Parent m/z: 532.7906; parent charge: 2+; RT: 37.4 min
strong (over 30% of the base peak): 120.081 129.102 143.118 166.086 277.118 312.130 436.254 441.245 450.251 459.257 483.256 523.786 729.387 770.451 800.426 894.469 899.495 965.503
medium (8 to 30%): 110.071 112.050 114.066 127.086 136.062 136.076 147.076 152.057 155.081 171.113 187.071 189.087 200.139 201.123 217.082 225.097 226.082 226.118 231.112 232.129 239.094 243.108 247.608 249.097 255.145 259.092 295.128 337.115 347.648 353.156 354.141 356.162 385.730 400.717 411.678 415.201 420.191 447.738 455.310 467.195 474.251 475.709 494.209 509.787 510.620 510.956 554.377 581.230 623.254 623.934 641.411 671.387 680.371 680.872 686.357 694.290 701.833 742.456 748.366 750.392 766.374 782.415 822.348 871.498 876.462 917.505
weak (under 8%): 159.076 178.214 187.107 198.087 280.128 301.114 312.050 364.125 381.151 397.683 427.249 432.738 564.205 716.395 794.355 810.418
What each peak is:
mz,ion
166.09,y1 +F
295.13,y2 +E
766.37,y6
894.47,y7 +K
447.74,y7++
965.50,y8 +A
483.26,y8++
171.11,b2 +VA
455.31,b4 +KR
554.38,b5 +V
641.41,b6 +S
770.45,b7 +E
385.73,b7++
899.50,b8 +E
450.25,b8++
277.12,y2-H2O
748.37,y6-H2O
876.46,y7-H2O
474.25,y8-H2O++
441.25,b8-H2O++
143.12,a2
742.46,a7
871.50,a8
523.79,precursor-H2O++
187.11,int VS
189.09,int SE-CO
200.14,int AK
217.08,int SE
259.09,int EE
120.08,F immonium
Hits:
- VAKRVSEEF - 99%
Calculated monoisotopic mass: 1063.5662 Da
Error: +0.4 ppm
Intensity explained: 50%
Cleavages seen: 8 of 8
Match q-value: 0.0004
Species: Homo sapiens
Measured neutral mass: 1063.567 Da

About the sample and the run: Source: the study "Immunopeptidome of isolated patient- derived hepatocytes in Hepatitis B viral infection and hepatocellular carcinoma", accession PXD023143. Source species: Homo sapiens. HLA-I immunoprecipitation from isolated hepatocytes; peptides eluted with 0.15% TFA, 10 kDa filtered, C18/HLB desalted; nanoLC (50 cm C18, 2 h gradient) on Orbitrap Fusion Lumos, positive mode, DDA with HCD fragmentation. The sample: extract: HLA-I bound peptides (immunoprecipitation). Which protease was used? None; the peptides were measured undigested. The instrument in this experiment was Orbitrap Fusion Lumos; ions were fragmented by HCD.